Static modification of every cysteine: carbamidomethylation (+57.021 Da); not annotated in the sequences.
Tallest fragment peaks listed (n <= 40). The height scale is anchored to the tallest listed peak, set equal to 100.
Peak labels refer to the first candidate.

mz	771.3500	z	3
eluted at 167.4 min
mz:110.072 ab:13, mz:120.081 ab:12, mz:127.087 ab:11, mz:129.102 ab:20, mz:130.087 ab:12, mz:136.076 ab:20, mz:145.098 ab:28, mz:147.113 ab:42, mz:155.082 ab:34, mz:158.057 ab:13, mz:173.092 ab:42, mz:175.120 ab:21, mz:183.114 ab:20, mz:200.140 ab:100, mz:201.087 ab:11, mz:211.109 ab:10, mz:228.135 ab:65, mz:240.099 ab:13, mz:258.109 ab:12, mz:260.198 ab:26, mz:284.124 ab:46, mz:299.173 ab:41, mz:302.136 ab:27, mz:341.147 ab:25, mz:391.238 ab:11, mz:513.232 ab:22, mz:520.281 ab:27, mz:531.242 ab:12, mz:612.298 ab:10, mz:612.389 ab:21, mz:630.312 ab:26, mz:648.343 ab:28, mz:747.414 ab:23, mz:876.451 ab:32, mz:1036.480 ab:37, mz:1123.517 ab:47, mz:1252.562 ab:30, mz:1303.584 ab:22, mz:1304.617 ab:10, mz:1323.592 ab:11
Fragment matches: y1-H2O at 129.102, y1-NH3 at 130.087, a2 at 145.098, y1 at 147.113, b2-H2O at 155.082, b2 at 173.092, int(VQ-CO) at 200.140, int(EA) at 201.087, int(VQ) at 228.135, int(QE-H2O) at 240.099, int(QE) at 258.109, y2 at 260.198, b3-H2O at 284.124, b3 at 302.136, y3 at 391.238, b6-H2O at 513.232, y4 at 520.281, b6 at 531.242, b7-H2O at 612.298, b7 at 630.312, y5 at 648.343, y6 at 747.414, y7 at 876.451, y8 at 1036.480, y9 at 1123.517, y10 at 1252.562, y11 at 1323.592
Proposed sequence: ATEASAVEQ(deam)TAESCEVQEMLK (0.85); alternatively ATEASAVEQTAESCEVQEMLK via the M+1 peak (0.10)
Either deamidation, or the instrument picked a heavier isotope.
Theoretical neutral mass: 2311.0196 Da
Bond coverage: 15 of 20
Protein: Cytospin-B (SPECC1, Q5M775)
Protein positions: 565-585

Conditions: The material is from Homo sapiens. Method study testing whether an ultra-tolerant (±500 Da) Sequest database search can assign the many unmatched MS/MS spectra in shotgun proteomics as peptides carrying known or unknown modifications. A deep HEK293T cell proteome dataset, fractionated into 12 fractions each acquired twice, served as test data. Sample details: strain: HEK293T; material: cells; method: Q Exactive, data-dependent MS/MS. The digestion used trypsin. Tandem mass spectra were obtained by HCD.